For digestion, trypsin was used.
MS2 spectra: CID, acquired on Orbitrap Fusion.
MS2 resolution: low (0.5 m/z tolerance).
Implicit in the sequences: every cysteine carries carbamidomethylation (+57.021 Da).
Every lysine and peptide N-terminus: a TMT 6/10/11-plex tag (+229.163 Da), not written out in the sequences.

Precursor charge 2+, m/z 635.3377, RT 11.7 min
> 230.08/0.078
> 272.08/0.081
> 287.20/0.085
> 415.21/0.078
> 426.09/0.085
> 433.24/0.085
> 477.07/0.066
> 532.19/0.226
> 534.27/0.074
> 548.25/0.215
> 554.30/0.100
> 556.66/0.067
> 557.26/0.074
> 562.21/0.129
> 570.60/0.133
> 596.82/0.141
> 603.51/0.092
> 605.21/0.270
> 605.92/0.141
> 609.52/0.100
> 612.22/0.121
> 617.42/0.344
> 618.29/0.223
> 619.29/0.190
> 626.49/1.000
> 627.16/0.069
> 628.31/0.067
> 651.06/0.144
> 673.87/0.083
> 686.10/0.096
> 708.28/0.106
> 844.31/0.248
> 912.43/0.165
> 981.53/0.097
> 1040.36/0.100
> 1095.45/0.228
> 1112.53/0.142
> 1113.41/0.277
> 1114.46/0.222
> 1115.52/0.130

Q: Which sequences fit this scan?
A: GAGFGPQHNR, secure, 99%

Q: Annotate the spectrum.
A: 426.09 y3 | 554.30 y4 | 651.06 y5 | 708.28 y6 | 912.43 y8 | 287.20 b1 | 415.21 b3 | 562.21 b4 | 844.31 b7 | 981.53 b8 | 1095.45 b9 | 548.25 b9^2 | 272.08 y2-NH3 | 534.27 a4 | 626.49 precursor-H2O^2

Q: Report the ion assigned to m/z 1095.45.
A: The ion b9 gives the peak at m/z 1095.45; it corresponds to the first 9 residues (GAGFGPQHN), charge 1+.

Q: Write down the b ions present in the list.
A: b1, b3, b4, b7, b8 and b9.

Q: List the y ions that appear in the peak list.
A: y3, y4, y5, y6 and y8.